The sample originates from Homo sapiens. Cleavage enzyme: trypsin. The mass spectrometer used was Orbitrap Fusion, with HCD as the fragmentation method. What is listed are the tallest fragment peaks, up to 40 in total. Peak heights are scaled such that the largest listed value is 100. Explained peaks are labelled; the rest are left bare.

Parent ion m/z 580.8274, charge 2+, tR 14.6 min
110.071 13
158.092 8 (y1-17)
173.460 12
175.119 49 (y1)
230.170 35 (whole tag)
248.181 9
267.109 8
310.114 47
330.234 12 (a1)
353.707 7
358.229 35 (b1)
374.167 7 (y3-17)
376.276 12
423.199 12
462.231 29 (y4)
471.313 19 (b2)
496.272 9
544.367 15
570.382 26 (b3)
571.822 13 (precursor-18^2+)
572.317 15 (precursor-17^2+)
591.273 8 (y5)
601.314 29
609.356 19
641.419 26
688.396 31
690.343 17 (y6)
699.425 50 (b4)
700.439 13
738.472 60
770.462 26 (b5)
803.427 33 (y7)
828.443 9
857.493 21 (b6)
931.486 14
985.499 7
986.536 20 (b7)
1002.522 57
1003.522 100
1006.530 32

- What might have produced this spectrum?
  {"[TMT6plex]-QLVEASER": "99%"}

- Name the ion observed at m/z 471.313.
  What appears at m/z 471.313 is b2, namely the first 2 residues (QL), charge 1+.